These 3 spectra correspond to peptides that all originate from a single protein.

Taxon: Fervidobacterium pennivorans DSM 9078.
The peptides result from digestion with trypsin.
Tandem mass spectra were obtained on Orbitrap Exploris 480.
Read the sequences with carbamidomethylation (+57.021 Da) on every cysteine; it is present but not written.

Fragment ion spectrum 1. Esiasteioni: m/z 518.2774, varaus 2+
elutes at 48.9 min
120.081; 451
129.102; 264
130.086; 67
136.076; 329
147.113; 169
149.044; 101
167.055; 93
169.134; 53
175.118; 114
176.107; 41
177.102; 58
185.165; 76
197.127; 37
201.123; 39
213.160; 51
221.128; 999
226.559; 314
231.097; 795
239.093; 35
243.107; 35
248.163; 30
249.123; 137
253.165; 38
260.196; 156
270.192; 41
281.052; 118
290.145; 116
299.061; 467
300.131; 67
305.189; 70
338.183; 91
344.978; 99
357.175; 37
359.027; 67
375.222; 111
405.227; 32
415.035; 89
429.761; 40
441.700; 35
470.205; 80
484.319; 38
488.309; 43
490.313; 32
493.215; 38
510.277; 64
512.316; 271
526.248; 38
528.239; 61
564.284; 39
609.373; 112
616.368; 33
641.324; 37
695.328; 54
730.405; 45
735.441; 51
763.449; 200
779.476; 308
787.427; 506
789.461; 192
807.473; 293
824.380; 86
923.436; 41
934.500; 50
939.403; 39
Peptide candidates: {"TFGNQLDLK": "99%"}
Explained peaks: Imm-F at 120.081 | y(1)-H2O at 129.102 | y(1)-NH3 at 130.086 | y(1) at 147.113 | a(2) at 221.128 | b(2) at 249.123 | y(2) at 260.196 | GNQ internal at 300.131 | QLD internal at 357.175 | y(3) at 375.222 | y(4) at 488.309 | y(5) at 616.368 | y(6) at 730.405 | y(7) at 787.427 | y(8) at 934.500

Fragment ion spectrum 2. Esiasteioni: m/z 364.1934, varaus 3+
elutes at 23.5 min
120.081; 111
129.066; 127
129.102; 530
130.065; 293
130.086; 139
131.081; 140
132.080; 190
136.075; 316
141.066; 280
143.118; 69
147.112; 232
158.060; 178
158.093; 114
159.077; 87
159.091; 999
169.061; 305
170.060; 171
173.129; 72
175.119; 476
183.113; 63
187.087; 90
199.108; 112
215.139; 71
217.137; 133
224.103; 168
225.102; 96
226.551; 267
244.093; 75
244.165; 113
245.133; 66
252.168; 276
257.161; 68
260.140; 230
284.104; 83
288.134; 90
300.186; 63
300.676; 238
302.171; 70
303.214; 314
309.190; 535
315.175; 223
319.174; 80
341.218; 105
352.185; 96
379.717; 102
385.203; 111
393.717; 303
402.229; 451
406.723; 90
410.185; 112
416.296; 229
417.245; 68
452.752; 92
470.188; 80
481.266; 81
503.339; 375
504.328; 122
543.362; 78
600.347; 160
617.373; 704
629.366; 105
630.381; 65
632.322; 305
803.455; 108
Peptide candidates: {"EGTWNSLKR": "99%"}
Explained peaks: y(1)-NH3 at 158.093 | a(2) at 159.077 | Imm-W at 159.091 | b(2)-H2O at 169.061 | y(1) at 175.119 | y(4) 2+ at 252.168 | TW-CO internal at 260.140 | TW internal at 288.134 | y(5)-H2O 2+ at 300.186 | y(5)-NH3 2+ at 300.676 | y(7) 3+ at 302.171 | y(2) at 303.214 | y(5) 2+ at 309.190 | y(6)-NH3 2+ at 393.717 | y(6) 2+ at 402.229 | y(3) at 416.296 | y(7) 2+ at 452.752 | y(8) 2+ at 481.266 | y(5)-NH3 at 600.347 | y(5) at 617.373 | y(6) at 803.455

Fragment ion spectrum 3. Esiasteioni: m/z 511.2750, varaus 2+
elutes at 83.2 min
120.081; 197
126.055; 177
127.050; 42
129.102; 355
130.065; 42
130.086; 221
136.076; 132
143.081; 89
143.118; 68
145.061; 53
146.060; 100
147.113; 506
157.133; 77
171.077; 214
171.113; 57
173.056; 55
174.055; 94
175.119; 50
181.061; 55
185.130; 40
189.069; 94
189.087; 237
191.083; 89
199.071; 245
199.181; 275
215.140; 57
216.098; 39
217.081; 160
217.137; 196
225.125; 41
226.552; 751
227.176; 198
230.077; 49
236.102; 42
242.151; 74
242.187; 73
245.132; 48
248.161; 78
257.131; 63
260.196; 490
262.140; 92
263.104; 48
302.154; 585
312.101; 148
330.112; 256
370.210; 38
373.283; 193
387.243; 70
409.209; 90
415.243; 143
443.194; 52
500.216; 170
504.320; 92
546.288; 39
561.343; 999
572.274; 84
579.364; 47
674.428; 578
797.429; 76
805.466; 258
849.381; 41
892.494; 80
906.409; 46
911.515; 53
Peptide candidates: {"ESMLGMILK": "99%"}
Explained peaks: y(1)-H2O at 129.102 | y(1)-NH3 at 130.086 | LG-CO internal at 143.118 | y(1) at 147.113 | LG internal at 171.113 | GM internal at 189.069 | a(2) at 189.087 | b(2)-H2O at 199.071 | IL-CO internal at 199.181 | b(2) at 217.081 | ML-CO internal at 217.137 | IL internal at 227.176 | y(2)-H2O at 242.187 | ML internal at 245.132 | y(2) at 260.196 | MLG internal at 302.154 | b(3)-H2O at 330.112 | y(3) at 373.283 | b(4)-H2O at 443.194 | b(5)-H2O at 500.216 | y(4) at 504.320 | y(5) at 561.343 | y(6) at 674.428 | y(7) at 805.466 | y(8) at 892.494

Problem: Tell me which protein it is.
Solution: Oxidoreductase, aryl-alcohol dehydrogenase like protein (Ferpe_1012, H9UC78).

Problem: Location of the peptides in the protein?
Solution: TFGNQLDLK (23-31), ESMLGMILK (60-68), EGTWNSLKR (100-108).

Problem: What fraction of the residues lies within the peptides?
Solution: A total of 27 of 317 residues (9%).